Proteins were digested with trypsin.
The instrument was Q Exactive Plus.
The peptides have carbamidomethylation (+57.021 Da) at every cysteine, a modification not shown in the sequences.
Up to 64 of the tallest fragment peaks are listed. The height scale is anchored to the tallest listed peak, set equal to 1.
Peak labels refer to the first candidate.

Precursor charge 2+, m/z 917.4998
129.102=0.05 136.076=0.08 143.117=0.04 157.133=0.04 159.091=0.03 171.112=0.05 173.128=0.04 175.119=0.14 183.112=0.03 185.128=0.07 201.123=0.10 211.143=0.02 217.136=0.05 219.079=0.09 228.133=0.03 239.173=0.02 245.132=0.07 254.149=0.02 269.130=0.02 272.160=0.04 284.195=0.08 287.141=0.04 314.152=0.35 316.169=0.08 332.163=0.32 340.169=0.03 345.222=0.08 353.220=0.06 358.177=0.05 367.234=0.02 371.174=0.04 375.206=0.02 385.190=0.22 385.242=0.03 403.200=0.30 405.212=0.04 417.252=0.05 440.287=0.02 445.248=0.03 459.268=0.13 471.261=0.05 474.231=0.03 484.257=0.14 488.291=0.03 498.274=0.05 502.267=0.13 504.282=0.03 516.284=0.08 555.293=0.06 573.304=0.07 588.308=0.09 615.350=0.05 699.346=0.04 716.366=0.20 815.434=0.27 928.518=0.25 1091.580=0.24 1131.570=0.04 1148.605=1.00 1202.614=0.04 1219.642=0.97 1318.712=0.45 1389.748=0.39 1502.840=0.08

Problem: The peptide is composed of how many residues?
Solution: Length: 17 residues.

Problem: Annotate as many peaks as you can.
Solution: 175.119 [y1], 345.222 [y3], 459.268 [y4], 588.308 [y5], 716.366 [y6], 815.434 [y7], 928.518 [y8], 1091.580 [y9], 1148.605 [y10], 1219.642 [y11], 1318.712 [y12], 1389.748 [y13], 1502.840 [y14], 201.123 [b2], 332.163 [b3], 445.248 [b4], 516.284 [b5], 615.350 [b6], 699.346 [y6-NH3], 1131.570 [y10-NH3], 1202.614 [y11-NH3], 183.112 [b2-H2O], 314.152 [b3-H2O], 498.274 [b5-H2O], 173.128 [a2], 417.252 [a4], 488.291 [a5], 143.117 [internal AV-CO], 157.133 [internal LA-CO], 171.112 [internal AV], 185.128 [internal LA], 217.136 [internal ML-CO], 219.079 [internal SM], 228.133 [internal VQ], 245.132 [internal ML], 284.195 [internal LAV], 316.169 [internal MLA], 403.200 [internal SMLA], 405.212 [internal AGYL], 504.282 [internal YLVQ], 136.076 [imm(Y)]

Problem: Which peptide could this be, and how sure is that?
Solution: ISMLAVAGYLVQENGIR - secure

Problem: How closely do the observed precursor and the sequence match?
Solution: The deviation from the calculated m/z of 917.4982 is +1.7 ppm.

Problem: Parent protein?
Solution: Fucoxanthin-chlorophyll a-c binding protein E, chloroplastic (FCPE, Q41093), residues 73 to 89 (shared; other genes: 1).

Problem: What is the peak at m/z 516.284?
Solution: The peak at m/z 516.284 comes from b5, that is, the first 5 residues (ISMLA), charge 1+.

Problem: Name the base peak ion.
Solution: Ion y10 is the peak at m/z 1148.605: the last 10 residues (GYLVQENGIR), charge 1+.